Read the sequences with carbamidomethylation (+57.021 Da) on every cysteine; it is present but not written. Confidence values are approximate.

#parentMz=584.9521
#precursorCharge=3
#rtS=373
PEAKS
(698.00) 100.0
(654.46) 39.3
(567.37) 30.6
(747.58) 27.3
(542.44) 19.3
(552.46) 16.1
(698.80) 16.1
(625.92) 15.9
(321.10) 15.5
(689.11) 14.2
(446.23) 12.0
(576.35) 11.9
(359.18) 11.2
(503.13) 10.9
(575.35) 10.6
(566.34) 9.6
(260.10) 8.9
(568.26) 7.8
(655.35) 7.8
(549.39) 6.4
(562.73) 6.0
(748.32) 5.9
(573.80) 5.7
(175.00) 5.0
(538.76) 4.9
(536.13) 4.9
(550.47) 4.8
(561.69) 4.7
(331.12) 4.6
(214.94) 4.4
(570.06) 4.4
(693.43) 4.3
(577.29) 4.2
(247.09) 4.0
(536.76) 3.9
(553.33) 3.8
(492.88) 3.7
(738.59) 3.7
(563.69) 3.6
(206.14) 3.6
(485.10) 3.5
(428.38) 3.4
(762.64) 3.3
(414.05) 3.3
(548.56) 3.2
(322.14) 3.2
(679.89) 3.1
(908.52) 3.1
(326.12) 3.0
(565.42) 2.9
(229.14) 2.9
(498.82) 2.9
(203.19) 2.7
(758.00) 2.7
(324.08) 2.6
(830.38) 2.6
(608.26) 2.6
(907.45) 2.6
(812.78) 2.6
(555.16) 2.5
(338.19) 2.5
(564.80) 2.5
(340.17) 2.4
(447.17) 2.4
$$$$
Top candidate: GAMVSGSSAPQTAPAHQR
ID confidence: 0.99
Lower-ranked matches: -
Molecular formula: C71H117N25O25S; Precursor mass error: -1.6 ppm; Taxon: Trypanosoma brucei; Observed mass: 1751.834 Da; Order taken from the database: Q11-A13, P14-R18
Assigned peaks:
ion	m/z
y(14)++	698.00
y(13)++	654.46
y(15)++	747.58
y(16)+++	542.44
y(12)++	625.92
b(5)	446.23
b(4)	359.18
b(6) or y(9)++	503.13
y(17)+++	566.34
b(3)	260.10
b(9)	748.32
y(10)++	538.76
y(8)	908.52
y(5)	608.26
b(5) isotope	447.17

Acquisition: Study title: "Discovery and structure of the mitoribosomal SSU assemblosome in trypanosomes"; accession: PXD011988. The analysed material came from Trypanosoma brucei brucei TREU927. Recorded for this sample: strain: TREU927; material: affinity-purified mitoribosomal small subunit assembly intermediate. Proteins were digested with trypsin. The mass spectrometer was LTQ Orbitrap Elite. Fragment tolerance: 0.5 m/z.